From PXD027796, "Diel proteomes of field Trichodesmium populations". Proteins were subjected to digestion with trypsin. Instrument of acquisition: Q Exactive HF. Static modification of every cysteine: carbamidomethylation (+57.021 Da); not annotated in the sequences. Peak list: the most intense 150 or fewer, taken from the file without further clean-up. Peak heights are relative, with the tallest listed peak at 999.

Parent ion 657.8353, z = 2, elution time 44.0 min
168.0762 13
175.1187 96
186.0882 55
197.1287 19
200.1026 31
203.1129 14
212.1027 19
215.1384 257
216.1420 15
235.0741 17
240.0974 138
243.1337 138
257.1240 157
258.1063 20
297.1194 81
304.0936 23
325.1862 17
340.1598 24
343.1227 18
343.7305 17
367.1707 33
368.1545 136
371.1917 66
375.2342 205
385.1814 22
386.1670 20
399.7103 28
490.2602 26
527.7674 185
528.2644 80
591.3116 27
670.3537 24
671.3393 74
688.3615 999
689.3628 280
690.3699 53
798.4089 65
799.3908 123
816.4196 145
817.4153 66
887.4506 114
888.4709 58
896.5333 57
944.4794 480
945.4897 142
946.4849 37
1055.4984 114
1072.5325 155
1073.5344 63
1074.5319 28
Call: LEQGAQPTDTVR
Assignment confidence: 99%
Mods: none
Mass error: -1.1 ppm
Explained intensity: 86%
Bonds covered: 9 of 11
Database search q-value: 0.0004
Stretches of unproven order: L1-E2, T10-V11
Peak annotations: 175.12 is y1, 186.09 is int(QG), 200.10 is int(AQ), 215.14 is a2, 216.14 is a2 isotope, 240.10 is int(EQ-H2O), 243.13 is b2, 257.12 is int(QGA), 258.11 is int(EQ), 371.19 is b3, 375.23 is y3, 385.18 is int(QGAQ), 386.17 is int(EQGA), 399.71 is y7-H2O^2, 490.26 is y4, 527.77 is y10-H2O^2, 528.26 is y10-H2O^2 isotope, 591.31 is y5, 670.35 is y6-H2O, 671.34 is y6-NH3, 688.36 is y6, 689.36 is y6 isotope, 690.37 is y6 2nd isotope, 798.41 is y7-H2O, 799.39 is y7-NH3, 816.42 is y7, 887.45 is y8, 944.48 is y9, 945.49 is y9 isotope, 946.48 is y9 2nd isotope, 1072.53 is y10, 1073.53 is y10 isotope, 1074.53 is y10 2nd isotope